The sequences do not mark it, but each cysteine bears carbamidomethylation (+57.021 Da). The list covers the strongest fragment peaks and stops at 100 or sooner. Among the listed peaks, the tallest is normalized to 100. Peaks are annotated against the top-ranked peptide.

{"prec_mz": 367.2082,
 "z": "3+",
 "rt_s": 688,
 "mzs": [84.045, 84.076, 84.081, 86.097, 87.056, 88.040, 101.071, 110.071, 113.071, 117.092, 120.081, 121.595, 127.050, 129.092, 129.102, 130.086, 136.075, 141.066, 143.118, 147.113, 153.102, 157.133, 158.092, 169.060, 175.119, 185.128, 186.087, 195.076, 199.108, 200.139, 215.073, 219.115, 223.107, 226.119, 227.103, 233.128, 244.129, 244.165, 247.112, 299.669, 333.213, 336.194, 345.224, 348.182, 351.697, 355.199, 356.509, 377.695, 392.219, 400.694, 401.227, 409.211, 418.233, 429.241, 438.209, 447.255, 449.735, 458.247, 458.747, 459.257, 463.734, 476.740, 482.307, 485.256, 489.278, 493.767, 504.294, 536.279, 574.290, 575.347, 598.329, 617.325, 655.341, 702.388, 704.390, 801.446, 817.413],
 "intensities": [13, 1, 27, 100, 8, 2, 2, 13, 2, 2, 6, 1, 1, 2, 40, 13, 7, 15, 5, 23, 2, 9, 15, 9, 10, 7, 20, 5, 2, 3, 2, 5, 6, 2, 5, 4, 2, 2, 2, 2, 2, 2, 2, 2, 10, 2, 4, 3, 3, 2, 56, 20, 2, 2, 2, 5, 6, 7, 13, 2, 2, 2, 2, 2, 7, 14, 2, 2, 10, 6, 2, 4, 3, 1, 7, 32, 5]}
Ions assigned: 147.113: y1 +K | 333.213: y3 +SV | 447.255: y4 +N | 575.347: y5 +K | 704.390: y6 +E | 801.446: y7 +P | 401.227: y7^2+ | 458.247: y8^2+ +N | 493.767: y9^2+ +A | 185.128: b2 +IA | 129.102: y1-H2O | 130.086: y1-NH3 | 429.241: y4-H2O | 392.219: y7-H2O^2+ | 449.735: y8-NH3^2+ | 485.256: y9-NH3^2+ | 157.133: a2 | 199.108: internal PE-CO | 227.103: internal PE | 355.199: internal PEK | 655.341: internal PEKNSV | 84.045: imm E-H2O | 84.081: imm K-NH3 | 86.097: imm L/I | 87.056: imm N
Best match: IANPEKNSVK
Match probability: 99%
Modifications: none; Chemical formula: C47H82N14O16; Calculated mass: 1098.6033 Da; Error: -0.5 ppm; Stretches of unproven order: S8-V9
Likely also present: NAVDKDNGIR, 3+, precursor 367.86. Ions: 175.119: y1 | 186.087: b2 | 345.224: y3 | 574.290: y5 | 702.388: y6 | 817.413: y7

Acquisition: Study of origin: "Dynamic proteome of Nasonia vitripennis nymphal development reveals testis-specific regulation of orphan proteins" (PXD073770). Source organism: Nasonia vitripennis. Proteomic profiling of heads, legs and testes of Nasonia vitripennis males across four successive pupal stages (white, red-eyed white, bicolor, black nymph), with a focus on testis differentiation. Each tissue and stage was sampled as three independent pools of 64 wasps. The proteins underwent trypsin digestion. Mass spectrometer used: Q Exactive HF.